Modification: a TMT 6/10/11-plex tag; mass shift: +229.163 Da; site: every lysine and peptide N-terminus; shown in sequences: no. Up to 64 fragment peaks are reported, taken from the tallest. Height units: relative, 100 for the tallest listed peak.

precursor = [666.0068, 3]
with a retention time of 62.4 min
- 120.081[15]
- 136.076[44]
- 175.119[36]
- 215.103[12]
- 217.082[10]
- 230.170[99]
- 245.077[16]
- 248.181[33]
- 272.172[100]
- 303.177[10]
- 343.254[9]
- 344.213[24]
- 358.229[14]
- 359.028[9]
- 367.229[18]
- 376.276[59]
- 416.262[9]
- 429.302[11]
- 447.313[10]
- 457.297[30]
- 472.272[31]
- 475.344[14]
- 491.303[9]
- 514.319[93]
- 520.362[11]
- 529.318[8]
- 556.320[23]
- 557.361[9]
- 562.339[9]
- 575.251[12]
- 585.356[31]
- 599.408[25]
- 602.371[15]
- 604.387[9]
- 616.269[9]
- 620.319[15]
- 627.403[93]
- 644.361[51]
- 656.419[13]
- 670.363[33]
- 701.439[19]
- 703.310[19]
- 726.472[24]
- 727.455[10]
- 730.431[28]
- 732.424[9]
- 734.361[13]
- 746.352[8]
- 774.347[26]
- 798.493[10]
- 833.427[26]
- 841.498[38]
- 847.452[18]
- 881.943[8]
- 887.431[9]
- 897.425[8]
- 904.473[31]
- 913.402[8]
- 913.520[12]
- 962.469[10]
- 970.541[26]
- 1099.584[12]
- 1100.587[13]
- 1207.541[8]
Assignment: NIGIVDEEYNGM[Oxidation]LQR [confident]
Calculated monoisotopic mass: 1994.9934 Da
Share of listed intensity explained: 49%
Backbone bonds with an ion: 13 of 14
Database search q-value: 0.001
Residues whose order the peaks leave open: G11-M12
What each peak is:
- 136.076: Y immonium
- 175.119: y(1)
- 230.170: intact tag
- 303.177: y(2)
- 344.213: b(1)
- 416.262: y(3)
- 429.302: a(2)
- 457.297: b(2)
- 514.319: b(3)
- 556.320: y(5)-CH4SO
- 599.408: a(4)
- 620.319: y(5)
- 627.403: b(4)
- 670.363: y(6)-CH4SO
- 726.472: b(5)
- 734.361: y(6)
- 833.427: y(7)-CH4SO
- 841.498: b(6)
- 897.425: y(7)
- 962.469: y(8)-CH4SO
- 970.541: b(7)
- 1099.584: b(8)
- 1100.587: b(8) iso1

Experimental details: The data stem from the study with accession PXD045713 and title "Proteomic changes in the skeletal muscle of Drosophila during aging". The biological material was derived from Drosophila melanogaster. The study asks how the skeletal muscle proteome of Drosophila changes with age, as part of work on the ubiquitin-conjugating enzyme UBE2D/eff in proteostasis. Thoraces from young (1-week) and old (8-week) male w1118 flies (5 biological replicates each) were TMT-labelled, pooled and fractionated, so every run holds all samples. Digestion of the proteins employed trypsin. Instrument = Orbitrap Fusion; fragmentation = HCD.